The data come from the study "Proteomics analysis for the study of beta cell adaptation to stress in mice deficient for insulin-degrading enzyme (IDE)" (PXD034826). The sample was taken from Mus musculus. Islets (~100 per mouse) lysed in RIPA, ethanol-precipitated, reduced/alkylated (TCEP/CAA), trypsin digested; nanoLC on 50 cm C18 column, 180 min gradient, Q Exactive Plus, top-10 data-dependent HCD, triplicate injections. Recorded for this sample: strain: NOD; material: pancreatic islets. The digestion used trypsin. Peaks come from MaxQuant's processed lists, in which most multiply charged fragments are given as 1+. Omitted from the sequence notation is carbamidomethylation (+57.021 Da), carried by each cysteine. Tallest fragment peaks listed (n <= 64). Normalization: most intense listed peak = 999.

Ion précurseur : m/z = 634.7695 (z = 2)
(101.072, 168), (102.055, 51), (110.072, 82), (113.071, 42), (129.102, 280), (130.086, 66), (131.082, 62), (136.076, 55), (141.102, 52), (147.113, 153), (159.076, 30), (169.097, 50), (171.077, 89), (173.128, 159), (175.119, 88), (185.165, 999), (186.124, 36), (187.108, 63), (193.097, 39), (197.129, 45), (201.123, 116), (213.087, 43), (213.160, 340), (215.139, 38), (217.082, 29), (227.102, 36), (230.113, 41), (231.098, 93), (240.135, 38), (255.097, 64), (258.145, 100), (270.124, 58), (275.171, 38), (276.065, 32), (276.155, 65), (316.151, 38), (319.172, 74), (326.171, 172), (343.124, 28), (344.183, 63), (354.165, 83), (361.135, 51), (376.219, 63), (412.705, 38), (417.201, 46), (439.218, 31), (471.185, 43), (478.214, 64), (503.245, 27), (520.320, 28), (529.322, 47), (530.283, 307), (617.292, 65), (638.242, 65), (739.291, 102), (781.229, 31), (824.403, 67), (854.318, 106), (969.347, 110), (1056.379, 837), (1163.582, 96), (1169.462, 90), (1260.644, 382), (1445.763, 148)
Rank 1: VLSDDTCSDEK [99%]
Molecular formula: C49H81N13O24S
Calculated monoisotopic mass: 1267.5238 Da
Precursor mass error: +0.5 ppm
Backbone bonds with an ion: 9 of 10
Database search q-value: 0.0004
Neutral mass: 1267.524 Da
Order taken from the database: S8-D9
Assigned peaks:
  185.17 a2
  1056.38 y9
  213.16 b2
  129.10 y1-H2O
  173.13 int LS-CO
  147.11 y1
  201.12 int LS
  969.35 y8
  854.32 y7
  739.29 y6
  258.15 y2-H2O
  1169.46 y10
  130.09 y1-NH3
  638.24 y5
  276.16 y2
  478.21 y4
  102.06 immonium E
  316.15 int LSD
  217.08 int DT